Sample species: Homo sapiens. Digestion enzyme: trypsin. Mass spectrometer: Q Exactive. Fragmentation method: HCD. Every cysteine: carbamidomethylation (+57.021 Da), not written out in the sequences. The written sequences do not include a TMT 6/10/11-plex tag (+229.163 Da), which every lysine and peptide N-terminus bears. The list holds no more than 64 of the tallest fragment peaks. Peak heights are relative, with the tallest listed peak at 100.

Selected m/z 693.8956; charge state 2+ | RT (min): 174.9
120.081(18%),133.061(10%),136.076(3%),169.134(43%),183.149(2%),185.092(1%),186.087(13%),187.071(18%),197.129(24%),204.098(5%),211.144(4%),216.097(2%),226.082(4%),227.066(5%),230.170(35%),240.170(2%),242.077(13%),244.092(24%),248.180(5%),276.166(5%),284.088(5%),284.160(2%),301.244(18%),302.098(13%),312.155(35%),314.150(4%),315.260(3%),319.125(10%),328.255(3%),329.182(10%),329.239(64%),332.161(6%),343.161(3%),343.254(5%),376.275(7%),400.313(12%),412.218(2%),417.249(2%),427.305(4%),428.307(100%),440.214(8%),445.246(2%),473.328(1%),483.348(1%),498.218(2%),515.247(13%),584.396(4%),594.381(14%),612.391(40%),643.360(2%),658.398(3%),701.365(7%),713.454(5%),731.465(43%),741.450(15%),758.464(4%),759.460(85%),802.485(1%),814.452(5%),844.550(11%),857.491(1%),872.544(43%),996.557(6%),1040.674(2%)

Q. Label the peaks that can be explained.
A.
  120.081 immonium F
  169.134 int VP-CO
  183.149 int LP-CO
  185.092 int PS
  186.087 y2-H2O
  187.071 y2-NH3
  197.129 int VP
  204.098 y2
  211.144 int LP
  216.097 int DQ-CO
  230.170 intact tag
  244.092 int DQ
  284.160 int VPS
  301.244 a1
  302.098 y3-NH3
  312.155 int PVD
  314.150 int PSF-H2O
  319.125 y3
  329.239 b1
  332.161 int PSF
  343.161 int VDQ
  400.313 a2
  428.307 b2
  440.214 int PVDQ
  445.246 int PSFL
  498.218 y5-NH3
  515.247 y5
  584.396 a4
  594.381 b4-H2O
  612.391 b4
  731.465 a5
  741.450 b5-H2O
  759.460 b5
  844.550 a6
  872.544 b6

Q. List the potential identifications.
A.
1) VVPSFLPVDQG (0.99)